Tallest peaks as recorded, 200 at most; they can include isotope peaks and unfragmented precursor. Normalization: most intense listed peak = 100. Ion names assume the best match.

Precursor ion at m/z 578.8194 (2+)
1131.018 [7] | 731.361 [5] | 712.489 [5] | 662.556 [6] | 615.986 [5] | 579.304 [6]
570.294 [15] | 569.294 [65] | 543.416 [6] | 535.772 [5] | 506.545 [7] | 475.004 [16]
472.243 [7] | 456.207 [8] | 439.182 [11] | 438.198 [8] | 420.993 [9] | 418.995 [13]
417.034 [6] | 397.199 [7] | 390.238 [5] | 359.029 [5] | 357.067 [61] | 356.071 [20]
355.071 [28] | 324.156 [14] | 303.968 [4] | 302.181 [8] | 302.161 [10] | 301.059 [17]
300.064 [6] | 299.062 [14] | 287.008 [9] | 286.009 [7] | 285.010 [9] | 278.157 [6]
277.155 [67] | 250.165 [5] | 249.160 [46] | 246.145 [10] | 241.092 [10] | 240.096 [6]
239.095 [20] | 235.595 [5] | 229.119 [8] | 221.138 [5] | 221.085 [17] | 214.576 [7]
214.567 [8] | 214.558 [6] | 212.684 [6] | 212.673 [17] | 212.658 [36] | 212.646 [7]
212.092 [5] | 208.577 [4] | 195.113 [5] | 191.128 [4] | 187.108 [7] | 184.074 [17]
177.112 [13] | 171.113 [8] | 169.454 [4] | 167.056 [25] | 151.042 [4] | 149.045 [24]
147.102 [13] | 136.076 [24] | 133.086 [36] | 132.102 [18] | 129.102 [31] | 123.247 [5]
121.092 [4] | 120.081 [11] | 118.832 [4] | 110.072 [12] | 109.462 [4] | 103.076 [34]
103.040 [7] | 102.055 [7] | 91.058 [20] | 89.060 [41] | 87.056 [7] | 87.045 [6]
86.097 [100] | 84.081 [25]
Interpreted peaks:
mz,ion
132.102,y1
246.145,y2
472.243,y4
569.294,y5
277.155,b2
390.238,b3
229.119,y2-NH3
249.160,a2
324.156,internal-PPE
438.198,internal-PPEN
86.097,Imm-L/I
87.056,Imm-N
102.055,Imm-E
136.076,Imm-Y
250.165,a2 iso1
278.157,b2 iso1
570.294,y5 iso1
Best match: YLIPTPPENI, secure
Molecular formula: C55H85N11O16
Monoisotopic mass: 1155.6176 Da
Precursor mass error: +5.8 ppm
Protein: E3 ubiquitin-protein ligase TRIP12 (TRIP12, Q14669)
Position in protein: 1453-1462
Species: Homo sapiens
Neutral mass: 1155.624 Da
Order taken from the database: Y1-L2, P4-T5, P7-E8

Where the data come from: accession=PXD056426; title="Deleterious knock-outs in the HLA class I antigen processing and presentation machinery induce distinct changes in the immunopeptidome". Sampled organism(s): Homo sapiens. Sample conditions: strain: HAP1; material: cultured cells; extract: HLA class I immunopeptides (W6/32 immunoprecipitation). Prep note: protease digestion skipped. Instrument: Q Exactive HF (fragmentation by HCD).